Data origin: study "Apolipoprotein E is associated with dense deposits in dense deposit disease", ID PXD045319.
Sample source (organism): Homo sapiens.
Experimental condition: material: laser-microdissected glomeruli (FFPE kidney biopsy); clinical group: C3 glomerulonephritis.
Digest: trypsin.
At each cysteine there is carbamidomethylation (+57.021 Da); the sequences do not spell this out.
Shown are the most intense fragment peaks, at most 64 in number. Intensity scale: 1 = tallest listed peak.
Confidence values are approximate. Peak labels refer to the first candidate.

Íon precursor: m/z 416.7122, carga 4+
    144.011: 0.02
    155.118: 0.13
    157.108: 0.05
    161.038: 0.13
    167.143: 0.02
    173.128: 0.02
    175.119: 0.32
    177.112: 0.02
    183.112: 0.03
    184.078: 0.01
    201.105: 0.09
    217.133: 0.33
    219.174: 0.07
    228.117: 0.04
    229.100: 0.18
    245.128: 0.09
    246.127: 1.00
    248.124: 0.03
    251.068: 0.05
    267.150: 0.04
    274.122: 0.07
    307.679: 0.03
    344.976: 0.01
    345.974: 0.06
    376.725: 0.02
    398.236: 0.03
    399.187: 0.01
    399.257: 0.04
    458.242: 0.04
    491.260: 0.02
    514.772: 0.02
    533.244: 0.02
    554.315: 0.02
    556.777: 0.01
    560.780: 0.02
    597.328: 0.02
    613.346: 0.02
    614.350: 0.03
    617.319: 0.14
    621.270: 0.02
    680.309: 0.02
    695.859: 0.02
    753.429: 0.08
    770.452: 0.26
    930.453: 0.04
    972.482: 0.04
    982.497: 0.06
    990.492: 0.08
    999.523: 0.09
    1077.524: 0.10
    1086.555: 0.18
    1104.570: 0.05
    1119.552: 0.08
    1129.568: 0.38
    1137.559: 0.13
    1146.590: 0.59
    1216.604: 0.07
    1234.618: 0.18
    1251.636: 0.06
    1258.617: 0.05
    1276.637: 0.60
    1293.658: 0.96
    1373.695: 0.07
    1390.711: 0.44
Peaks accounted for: a2+ = 246.127 | y9+ = 1293.658 | y9-NH3+ = 1276.637 | y8+ = 1146.590 | y10+ = 1390.711 | y8-NH3+ = 1129.568 | internal PF-CO = 217.133 | y1+ = 175.119 | y5+ = 770.452 | y7+ = 999.523 | internal PF = 245.128 | y5-NH3+ = 753.429 | y10-NH3+ = 1373.695 | b2+ = 274.122 | y7-NH3+ = 982.497 | y1-H2O+ = 157.108 | y4++ = 307.679 | y4+ = 614.350 | y4-NH3+ = 597.328 | y10++ = 695.859 | internal PFFND = 621.270 | y7-H2O++ = 491.260 | internal FNDR = 533.244
Best candidate: CLPFFNDRPWRR
Reliability: 99%
PTMs: only the fixed ones; Molecular formula: C76H110N24O17S; Share of listed intensity explained: 70%; Bond coverage: 7 of 11; Precursor neutral mass: 1662.820 Da; Stretches of unproven order: C1-L2, N6-D7, P9-R11